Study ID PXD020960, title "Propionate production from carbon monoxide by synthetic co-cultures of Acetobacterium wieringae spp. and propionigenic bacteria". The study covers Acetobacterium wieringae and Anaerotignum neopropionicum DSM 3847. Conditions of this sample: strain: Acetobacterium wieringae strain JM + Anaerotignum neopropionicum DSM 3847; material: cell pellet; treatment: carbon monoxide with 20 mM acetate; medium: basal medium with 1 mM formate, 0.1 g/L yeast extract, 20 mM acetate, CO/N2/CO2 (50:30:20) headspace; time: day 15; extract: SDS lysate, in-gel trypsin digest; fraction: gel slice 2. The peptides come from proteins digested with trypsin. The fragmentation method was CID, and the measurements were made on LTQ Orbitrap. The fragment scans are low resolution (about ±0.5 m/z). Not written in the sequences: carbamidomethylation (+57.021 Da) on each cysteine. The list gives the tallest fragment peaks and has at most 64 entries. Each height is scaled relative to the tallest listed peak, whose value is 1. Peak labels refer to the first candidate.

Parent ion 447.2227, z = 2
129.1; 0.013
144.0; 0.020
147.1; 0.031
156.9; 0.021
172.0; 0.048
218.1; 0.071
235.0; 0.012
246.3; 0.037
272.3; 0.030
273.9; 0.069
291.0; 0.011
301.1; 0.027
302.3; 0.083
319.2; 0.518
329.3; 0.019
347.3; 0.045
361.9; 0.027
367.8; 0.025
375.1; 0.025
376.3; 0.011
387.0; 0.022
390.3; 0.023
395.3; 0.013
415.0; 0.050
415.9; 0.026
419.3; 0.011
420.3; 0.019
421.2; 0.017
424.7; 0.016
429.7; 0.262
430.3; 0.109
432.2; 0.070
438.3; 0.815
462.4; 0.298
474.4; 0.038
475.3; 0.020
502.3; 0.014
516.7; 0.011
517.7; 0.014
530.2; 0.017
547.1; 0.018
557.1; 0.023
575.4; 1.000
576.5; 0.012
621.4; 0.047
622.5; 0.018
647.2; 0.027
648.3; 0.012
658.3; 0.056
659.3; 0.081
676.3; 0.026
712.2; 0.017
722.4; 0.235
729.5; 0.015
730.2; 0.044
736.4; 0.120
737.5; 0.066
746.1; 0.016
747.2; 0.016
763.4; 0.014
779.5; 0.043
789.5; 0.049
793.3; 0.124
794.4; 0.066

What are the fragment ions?
147.1: y1 +K | 218.1: y2 +A | 347.3: y3 +E | 462.4: y4 +D | 575.4: y5 +L | 722.4: y6 +F | 361.9: y6^2 | 779.5: y7 +G | 390.3: y7^2 | 172.0: b2 +NG | 319.2: b3 +F | 432.2: b4 +L | 676.3: b6 +DE | 301.1: b3-H2O | 302.3: b3-NH3 | 658.3: b6-H2O | 659.3: b6-NH3 | 438.3: prec-H2O^2 | 576.5: y5 13C

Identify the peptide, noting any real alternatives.
NGFLDEAK (confidence 0.99)

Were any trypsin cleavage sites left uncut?
Count: 0.

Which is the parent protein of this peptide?
Iron-containing alcohol dehydrogenase (FXB42_01820, A0A5D0WWM4, Acetobacterium wieringae), residues 42 to 49.

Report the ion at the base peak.
At m/z 575.4: y5, corresponding to the last 5 residues (LDEAK), charge 1+.